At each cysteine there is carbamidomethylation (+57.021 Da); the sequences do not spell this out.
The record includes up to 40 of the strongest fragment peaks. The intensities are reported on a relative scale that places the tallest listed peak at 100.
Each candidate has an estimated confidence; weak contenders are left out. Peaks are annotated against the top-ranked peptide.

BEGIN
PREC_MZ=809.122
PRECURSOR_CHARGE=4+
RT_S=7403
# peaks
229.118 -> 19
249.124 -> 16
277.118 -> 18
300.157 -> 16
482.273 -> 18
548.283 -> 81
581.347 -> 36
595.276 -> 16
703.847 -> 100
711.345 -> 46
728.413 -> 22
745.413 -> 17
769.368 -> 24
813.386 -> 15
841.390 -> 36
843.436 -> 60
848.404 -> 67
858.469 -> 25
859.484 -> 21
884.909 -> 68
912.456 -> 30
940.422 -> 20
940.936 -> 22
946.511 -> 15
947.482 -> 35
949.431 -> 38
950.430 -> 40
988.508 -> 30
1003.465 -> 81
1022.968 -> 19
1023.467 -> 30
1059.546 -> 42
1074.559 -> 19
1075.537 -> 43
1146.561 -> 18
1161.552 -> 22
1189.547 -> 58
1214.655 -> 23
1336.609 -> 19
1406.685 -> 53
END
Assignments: y4 = 548.28 | y5 +Y = 711.35 | y6 +H = 848.40 | y7 +V = 947.48 | y8 +Q = 1075.54 | y9 +A = 1146.56 | y11 +PY = 1406.69 | y11^2 = 703.85 | y12^2 +M = 769.37 | y14^2 +GS = 841.39 | y15^2 +S = 884.91 | y16^2 +E = 949.43 | y17^2 +F = 1022.97 | b4 = 482.27 | b5 +V = 581.35 | b6 +F = 728.41 | b7 +D = 843.44 | b8 +C = 1003.47 | b9 +W = 1189.55 | b9^2 = 595.28 | b10 +F = 1336.61 | y16-18^2 = 940.42 | a9 = 1161.55 | int. EV = 229.12 | int. FE-28 = 249.12 | int. FE = 277.12 | y17^2 isotope = 1023.47
Peptide candidates:
* RVPEVFDCWFESGSMPYAQVHYPFER - confident, 99%
Elemental formula: C149H205N37O41S2
Intensity explained: 77%
Bonds covered: 17 of 25
Species: Nematostella vectensis
Measured neutral mass: 3232.459 Da

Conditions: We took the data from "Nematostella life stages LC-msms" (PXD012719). Sample origin: Nematostella vectensis. Enzyme used for proteolysis: trypsin. The peptide ions were fragmented by HCD; the mass spectrometer was Q Exactive.